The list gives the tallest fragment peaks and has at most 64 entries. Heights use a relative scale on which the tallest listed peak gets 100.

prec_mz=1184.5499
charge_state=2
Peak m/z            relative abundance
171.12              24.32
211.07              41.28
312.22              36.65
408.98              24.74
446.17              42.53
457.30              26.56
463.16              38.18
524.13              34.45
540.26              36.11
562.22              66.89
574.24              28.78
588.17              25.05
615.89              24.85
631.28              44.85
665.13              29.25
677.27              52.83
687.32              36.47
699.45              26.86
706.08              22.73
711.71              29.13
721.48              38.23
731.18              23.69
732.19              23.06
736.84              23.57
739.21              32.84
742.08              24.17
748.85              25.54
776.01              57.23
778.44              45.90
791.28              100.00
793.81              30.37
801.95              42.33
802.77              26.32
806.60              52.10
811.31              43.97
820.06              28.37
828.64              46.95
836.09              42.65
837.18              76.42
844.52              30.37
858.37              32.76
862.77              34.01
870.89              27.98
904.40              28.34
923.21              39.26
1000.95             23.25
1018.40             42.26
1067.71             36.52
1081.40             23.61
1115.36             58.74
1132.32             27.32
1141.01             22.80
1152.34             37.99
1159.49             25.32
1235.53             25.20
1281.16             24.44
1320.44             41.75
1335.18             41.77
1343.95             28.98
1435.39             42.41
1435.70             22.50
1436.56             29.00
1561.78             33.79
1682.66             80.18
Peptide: EVESEIFVDTNSNINDVNSSR (near certain, 99%)
Modifications: none; Molecular formula: C97H154N28O41; Precursor error: +1.1 ppm; Protein: Chaperone protein DnaK (dnaK, Q114R4); Position in protein: 652-672; Organism: Trichodesmium erythraeum; Measured neutral mass: 2367.085 Da
What each peak is:
  211.07 b2-H2O
  446.17 y4-NH3
  463.16 y4
  562.22 y5
  574.24 b5
  677.27 y6
  687.32 b6
  791.28 y7
  904.40 y8
  1018.40 y9
  1235.53 a11
  1320.44 y12
  1435.39 y13

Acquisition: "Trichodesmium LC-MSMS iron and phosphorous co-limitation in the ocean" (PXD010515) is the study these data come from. The analysed material came from Trichodesmium erythraeum IMS101. The sample: strain: IMS101. Digestion: trypsin. Instrument for these spectra: Orbitrap Fusion. Expect fragment mass errors of up to 0.5 m/z.